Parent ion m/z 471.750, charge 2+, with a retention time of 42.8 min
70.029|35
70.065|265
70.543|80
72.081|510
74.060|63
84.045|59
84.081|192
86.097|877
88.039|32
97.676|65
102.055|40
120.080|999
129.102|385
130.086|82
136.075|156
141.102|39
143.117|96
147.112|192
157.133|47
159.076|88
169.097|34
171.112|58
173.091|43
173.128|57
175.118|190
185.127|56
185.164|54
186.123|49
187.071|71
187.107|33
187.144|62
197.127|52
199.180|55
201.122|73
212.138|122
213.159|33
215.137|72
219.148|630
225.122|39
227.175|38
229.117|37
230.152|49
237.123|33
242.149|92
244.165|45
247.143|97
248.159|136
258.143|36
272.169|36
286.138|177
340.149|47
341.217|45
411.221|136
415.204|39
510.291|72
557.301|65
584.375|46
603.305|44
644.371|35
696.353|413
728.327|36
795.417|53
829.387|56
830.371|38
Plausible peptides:
#1 FVGEVYTK (firm, 99%)
Mods: none
Theoretical neutral mass: 941.4858 Da
Bond coverage: 6 of 7
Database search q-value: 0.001
Precursor neutral mass: 941.485 Da
Residues whose order the peaks leave open: G3-E4
Labelled peaks:
- y1, 147.112
- y2, 248.159
- y3, 411.221
- y4, 510.291
- y6, 696.353
- y7, 795.417
- b2, 247.143
- y1-H2O, 129.102
- y1-NH3, 130.086
- y2-H2O, 230.152
- a2, 219.148
- int GE-CO, 159.076
- int GE, 187.071
- int EV-CO, 201.122
- int EV, 229.117
- int VGE, 286.138
- immonium V, 72.081
- immonium T, 74.060
- immonium E-H2O, 84.045
- immonium K-NH3, 84.081
- immonium E, 102.055
- immonium F, 120.080
- immonium Y, 136.075

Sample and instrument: Protein digestion was performed with trypsin. The instrument was Q Exactive Plus, and the fragmentation method was HCD.